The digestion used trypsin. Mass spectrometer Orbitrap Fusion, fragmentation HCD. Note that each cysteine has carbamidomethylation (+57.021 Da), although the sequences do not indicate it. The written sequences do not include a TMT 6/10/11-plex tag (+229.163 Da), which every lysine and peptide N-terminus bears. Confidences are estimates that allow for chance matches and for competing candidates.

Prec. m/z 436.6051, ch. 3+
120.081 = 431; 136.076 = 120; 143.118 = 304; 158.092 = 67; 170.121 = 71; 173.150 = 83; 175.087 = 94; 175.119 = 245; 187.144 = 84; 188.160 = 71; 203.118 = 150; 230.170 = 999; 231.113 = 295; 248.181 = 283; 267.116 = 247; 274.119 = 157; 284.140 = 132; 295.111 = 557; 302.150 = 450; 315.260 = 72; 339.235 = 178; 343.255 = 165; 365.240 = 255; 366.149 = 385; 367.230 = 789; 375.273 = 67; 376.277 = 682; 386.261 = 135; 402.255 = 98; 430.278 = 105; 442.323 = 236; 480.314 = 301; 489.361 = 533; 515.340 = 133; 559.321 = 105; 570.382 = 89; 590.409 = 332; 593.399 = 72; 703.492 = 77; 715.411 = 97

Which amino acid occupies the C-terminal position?
The residue is arginine (R).

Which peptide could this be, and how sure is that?
#1 HLLGVEAALR (confidence 99%)

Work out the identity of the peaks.
  158.092 y1-NH3
  175.119 y1
  230.170 intact tag
  339.235 a1
  367.230 b1
  430.278 y4
  480.314 b2
  559.321 y5
  593.399 b3
  715.411 y7

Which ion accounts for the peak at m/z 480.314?
The peak at m/z 480.314 is assigned to b2, which represents the first 2 residues (HL), charge 1+.

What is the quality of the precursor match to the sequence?
A theoretical m/z of 436.6047 puts the error at +0.8 ppm.

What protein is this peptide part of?
RAS p21 protein activator 4 (Rasa4, D3ZQH9), residues 798 to 807.

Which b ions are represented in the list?
b1, b2 and b3.